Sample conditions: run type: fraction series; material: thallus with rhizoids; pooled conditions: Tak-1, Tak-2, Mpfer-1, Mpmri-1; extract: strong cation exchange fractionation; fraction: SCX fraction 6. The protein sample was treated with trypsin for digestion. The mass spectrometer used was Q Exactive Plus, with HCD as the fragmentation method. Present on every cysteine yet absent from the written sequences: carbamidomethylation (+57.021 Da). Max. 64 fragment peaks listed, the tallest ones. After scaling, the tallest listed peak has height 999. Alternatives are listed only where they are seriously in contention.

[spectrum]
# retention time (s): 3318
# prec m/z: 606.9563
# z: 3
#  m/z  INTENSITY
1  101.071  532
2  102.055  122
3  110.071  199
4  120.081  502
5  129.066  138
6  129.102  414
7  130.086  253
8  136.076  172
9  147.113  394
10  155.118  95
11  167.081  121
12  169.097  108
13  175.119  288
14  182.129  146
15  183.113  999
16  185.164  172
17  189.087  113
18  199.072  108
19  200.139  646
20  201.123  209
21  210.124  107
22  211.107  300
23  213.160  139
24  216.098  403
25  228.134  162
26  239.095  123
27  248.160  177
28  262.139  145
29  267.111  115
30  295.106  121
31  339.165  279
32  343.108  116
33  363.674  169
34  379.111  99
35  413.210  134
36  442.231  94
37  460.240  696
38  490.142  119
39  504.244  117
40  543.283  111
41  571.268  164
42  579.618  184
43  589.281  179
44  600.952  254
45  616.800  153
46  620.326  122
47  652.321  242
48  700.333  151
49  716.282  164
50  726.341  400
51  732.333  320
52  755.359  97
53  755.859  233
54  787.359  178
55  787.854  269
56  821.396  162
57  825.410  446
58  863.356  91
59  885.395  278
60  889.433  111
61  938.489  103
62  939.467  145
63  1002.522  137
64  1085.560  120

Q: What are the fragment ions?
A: y1 (147.113); y2 (262.139); y4 (460.240); y5 (589.281); y6 (726.341); y6^2+ (363.674); y7 (825.410); y7^2+ (413.210); y8 (938.489); y9 (1085.560); y9^2+ (543.283); y10^2+ (616.800); y11^2+ (652.321); y12^2+ (732.333); b2 (228.134); y1-H2O (129.102); y1-NH3 (130.086); y4-H2O (442.231); y5-H2O (571.268); y12-CH4SO^2+ (700.333); y13-H2O^2+ (787.359); y13-NH3^2+ (787.854); b2-H2O (210.124); b2-NH3 (211.107); b3-NH3 (339.165); b6-H2O (716.282); b7-H2O (863.356); a1 (101.071); a2 (200.139); prec-H2O^3+ (600.952); internal-IV-CO (185.164); internal-IV (213.160); internal-CAM(+15.99) (379.111); H immonium (110.071); F immonium (120.081)

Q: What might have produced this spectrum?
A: {"QVQCAM(+15.99)FIVHQ(+0.98)PTDK": "99%"}

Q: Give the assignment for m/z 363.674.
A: m/z 363.674 is identified as y6^2+, representing the last 6 residues (HQPTDK), charge 2+.